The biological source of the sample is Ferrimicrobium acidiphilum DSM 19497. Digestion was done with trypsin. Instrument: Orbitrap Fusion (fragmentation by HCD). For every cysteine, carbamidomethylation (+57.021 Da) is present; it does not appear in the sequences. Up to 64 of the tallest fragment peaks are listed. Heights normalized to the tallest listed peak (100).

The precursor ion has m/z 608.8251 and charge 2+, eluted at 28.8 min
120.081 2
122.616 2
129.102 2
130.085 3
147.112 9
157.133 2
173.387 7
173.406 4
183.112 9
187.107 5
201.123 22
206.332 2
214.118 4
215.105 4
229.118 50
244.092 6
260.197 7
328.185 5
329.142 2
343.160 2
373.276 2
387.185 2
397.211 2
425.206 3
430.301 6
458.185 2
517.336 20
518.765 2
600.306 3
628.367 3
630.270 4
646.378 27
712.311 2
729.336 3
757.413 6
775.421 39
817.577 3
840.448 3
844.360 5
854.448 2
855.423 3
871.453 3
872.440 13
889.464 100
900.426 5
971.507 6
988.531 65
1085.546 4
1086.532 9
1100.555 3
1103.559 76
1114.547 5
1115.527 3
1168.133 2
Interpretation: IDVNEESGLIK (0.99)
PTMs: none | Molecular formula: C52H89N13O20 | Calculated mass: 1215.6347 Da | Error: +0.8 ppm | Explained intensity: 86% | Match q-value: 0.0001 | Measured neutral mass: 1215.636 Da | Order taken from the database: none
Ion assignments:
mz,ion
147.112,y1
260.197,y2
373.276,y3
430.301,y4
517.336,y5
646.378,y6
775.421,y7
889.464,y8
988.531,y9
1103.559,y10
229.118,b2
328.185,b3
844.360,b8
129.102,y1-18
130.085,y1-17
628.367,y6-18
757.413,y7-18
871.453,y8-18
872.440,y8-17
971.507,y9-17
1085.546,y10-18
1086.532,y10-17
425.206,b4-17
201.123,a2
600.306,precursor-17^2
214.118,VN internal
244.092,NE internal
343.160,VNE internal
387.185,ESGL internal
458.185,DVNE internal